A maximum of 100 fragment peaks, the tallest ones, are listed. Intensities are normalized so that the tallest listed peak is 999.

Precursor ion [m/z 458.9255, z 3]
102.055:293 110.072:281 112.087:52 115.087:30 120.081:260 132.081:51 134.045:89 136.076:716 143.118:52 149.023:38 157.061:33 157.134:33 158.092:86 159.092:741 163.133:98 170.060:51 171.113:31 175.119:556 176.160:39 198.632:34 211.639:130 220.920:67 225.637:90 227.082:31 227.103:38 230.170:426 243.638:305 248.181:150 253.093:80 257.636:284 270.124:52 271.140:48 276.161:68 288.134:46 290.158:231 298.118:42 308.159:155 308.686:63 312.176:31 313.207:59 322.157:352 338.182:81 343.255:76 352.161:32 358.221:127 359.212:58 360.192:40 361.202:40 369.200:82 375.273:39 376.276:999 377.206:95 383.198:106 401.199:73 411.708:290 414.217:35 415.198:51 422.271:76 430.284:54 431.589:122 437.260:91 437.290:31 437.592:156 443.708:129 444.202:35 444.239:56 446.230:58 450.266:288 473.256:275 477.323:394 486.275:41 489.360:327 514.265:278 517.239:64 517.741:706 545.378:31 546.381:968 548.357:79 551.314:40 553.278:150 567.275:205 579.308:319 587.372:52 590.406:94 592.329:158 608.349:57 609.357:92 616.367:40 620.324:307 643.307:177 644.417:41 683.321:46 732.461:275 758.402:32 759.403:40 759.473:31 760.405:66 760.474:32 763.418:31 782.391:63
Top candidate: [TMT6plex]-M[Oxidation]HEWGLK[TMT6plex] (0.99)
Mods: a TMT 6/10/11-plex tag on the N-terminus, oxidation on M1 and a TMT 6/10/11-plex tag on K7 | Calculated mass: 1373.7531 Da | Share of listed intensity explained: 43% | Backbone bonds with an ion: 6 of 6 | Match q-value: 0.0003 | Protein: Alpha-hydroxy-acid oxidizing protein (DQK91_06525, A0A6P1ZI89) | Residues: 203-209 | Protein's organism: Oceanidesulfovibrio marinus | Residues the ladder does not order: none
Marked peaks: 376.276 -> y1, 546.381 -> y3, 159.092 -> imm(W), 230.170 -> tag ion, 322.157 -> b3²⁺, 489.360 -> y2, 579.308 -> b3-CH4SO, 102.055 -> imm(E), 450.266 -> b2-CH4SO, 257.636 -> b2²⁺, 110.072 -> imm(H), 514.265 -> b2, 732.461 -> y4, 643.307 -> b3, 437.592 -> parent-CH4SO³⁺, 443.708 -> b5²⁺, 358.221 -> y4-NH3²⁺, 377.206 -> b1, 415.198 -> b4²⁺

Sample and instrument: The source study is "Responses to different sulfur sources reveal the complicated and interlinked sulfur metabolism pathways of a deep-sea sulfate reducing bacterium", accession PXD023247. The material is from Oceanidesulfovibrio marinus. Sample details: run type: fraction series; strain: CS1; material: cells. The digestion used trypsin. Spectra from Q Exactive Plus, fragmentation method HCD.